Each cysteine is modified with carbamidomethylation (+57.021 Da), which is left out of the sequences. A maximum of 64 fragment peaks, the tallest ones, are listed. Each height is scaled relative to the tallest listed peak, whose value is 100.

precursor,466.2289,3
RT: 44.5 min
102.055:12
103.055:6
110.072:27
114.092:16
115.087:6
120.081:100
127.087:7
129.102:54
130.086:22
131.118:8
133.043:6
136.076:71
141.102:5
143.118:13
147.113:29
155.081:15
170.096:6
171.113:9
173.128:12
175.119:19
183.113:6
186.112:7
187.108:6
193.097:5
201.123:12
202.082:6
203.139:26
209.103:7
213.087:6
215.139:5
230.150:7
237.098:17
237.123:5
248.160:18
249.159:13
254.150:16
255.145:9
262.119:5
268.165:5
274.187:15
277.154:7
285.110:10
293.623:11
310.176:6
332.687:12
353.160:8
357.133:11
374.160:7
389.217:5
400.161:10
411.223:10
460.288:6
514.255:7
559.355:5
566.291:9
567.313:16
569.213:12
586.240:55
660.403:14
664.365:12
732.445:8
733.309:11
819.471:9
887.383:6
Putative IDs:
1. CGRPDFPGVYTK	near certain, 99%
Precursor error: +3.1 ppm; Intensity explained: 58%; Source protein: Complement factor I (CFI, A0A9L0RE17); Residues: 638-649; Taxon: Equus caballus; Neutral mass: 1395.665 Da; Stretches of unproven order: C1-R3, P4-D5
Interpreted peaks: 120.08 -> imm F; 136.08 -> imm Y; 586.24 -> b5; 129.10 -> y1-H2O; 147.11 -> y1; 130.09 -> y1-NH3; 248.16 -> y2; 254.15 -> int(PGV); 567.31 -> y5; 155.08 -> int(PG); 664.37 -> y6; 332.69 -> y6 2+; 569.21 -> b5-NH3; 357.13 -> b3-NH3; 293.62 -> b5 2+; 733.31 -> b6; 285.11 -> b5-NH3 2+; 411.22 -> y3; 127.09 -> int(PG-CO); 374.16 -> b3; 230.15 -> y2-H2O; 133.04 -> a1; 213.09 -> int(PD); 887.38 -> b8

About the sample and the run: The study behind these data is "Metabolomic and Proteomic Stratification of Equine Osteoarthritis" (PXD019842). The sample derives from Equus caballus. Enzyme: trypsin. Mass spectrometer used: Q Exactive.